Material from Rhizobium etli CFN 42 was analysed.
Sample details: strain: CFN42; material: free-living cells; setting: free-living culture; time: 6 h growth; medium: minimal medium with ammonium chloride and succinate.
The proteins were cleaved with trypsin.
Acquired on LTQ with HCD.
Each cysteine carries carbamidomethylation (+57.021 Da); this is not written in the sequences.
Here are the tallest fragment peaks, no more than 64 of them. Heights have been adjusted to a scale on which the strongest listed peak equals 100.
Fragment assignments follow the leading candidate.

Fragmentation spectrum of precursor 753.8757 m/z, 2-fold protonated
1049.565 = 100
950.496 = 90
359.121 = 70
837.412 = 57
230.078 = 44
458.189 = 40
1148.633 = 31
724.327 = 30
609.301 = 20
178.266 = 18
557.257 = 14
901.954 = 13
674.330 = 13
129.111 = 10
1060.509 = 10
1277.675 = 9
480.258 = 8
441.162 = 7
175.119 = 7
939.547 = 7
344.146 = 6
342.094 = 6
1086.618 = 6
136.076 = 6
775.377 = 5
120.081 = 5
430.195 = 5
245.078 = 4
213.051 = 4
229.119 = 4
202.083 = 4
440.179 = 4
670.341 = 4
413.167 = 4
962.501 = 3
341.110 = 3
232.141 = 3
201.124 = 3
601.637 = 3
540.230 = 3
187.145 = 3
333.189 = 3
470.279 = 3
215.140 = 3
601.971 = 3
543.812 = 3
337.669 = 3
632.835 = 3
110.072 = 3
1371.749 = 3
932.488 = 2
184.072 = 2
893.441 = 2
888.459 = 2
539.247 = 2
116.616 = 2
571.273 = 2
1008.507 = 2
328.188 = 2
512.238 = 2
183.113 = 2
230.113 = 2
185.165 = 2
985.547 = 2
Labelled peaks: y1 +R = 175.12, y2 +G = 232.14, y3 +T = 333.19, y4 +F = 480.26, y5 +E = 609.30, y6 +D = 724.33, y7 +I = 837.41, y8 +I = 950.50, y9 +V = 1049.57, y10 +V = 1148.63, y11 +E = 1277.68, b2 +ND = 230.08, b3 +E = 359.12, b4 +V = 458.19, b5 +V = 557.26, b6 +I = 670.34, y8-H2O = 932.49, b2-NH3 = 213.05, b3-H2O = 341.11, b3-NH3 = 342.09, b4-H2O = 440.18, b4-NH3 = 441.16, b5-H2O = 539.25, b5-NH3 = 540.23, a2 = 202.08, a4 = 430.20, int. EV-CO = 201.12, int. EV = 229.12, int. DE = 245.08, int. EVV = 328.19, int. DEV = 344.15, immonium F = 120.08
Likeliest peptide: NDEVVIIDEFTGR
Confidence: 99%
Also possible: none
Modifications: none | Calculated mass: 1505.7362 Da | Precursor error: +0.4 ppm | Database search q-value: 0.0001 | Taxon: Rhizobium etli